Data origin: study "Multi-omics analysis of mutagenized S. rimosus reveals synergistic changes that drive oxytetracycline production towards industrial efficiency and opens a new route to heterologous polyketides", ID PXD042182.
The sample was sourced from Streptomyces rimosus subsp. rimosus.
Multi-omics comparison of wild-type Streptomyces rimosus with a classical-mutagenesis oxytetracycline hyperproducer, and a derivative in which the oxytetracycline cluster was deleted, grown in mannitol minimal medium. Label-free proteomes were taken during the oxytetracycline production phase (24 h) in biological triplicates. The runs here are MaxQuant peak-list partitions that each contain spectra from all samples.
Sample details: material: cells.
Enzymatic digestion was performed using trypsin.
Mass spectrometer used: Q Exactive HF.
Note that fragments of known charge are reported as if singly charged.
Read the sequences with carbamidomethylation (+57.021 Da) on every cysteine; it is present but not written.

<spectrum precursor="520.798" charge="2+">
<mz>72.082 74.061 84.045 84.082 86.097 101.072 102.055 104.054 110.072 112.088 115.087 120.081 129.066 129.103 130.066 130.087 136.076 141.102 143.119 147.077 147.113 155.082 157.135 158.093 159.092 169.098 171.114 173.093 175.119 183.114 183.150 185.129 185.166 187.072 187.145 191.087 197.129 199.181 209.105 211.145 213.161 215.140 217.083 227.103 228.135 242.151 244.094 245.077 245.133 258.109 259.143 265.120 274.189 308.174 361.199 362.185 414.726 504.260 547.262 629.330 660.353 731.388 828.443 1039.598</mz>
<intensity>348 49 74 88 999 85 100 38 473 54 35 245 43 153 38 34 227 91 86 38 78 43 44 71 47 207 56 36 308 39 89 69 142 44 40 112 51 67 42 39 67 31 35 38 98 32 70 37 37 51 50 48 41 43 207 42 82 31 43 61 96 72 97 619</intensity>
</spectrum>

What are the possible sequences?
VLPALADWR
Match probability: 99%

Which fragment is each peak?
* 72.082 = imm. V
* 86.097 = imm. L/I
* 112.088 = imm. R-NH3
* 158.093 = y1-NH3
* 159.092 = imm. W
* 175.119 = y1
* 185.166 = a2
* 213.161 = b2
* 361.199 = y2
* 414.726 = y7++
* 547.262 = y4
* 660.353 = y5
* 731.388 = y6
* 828.443 = y7

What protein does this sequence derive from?
Erythronolide synthase, modules 1 and 2 (eryA4, A0ABY3YT70), residues 8796 to 8804.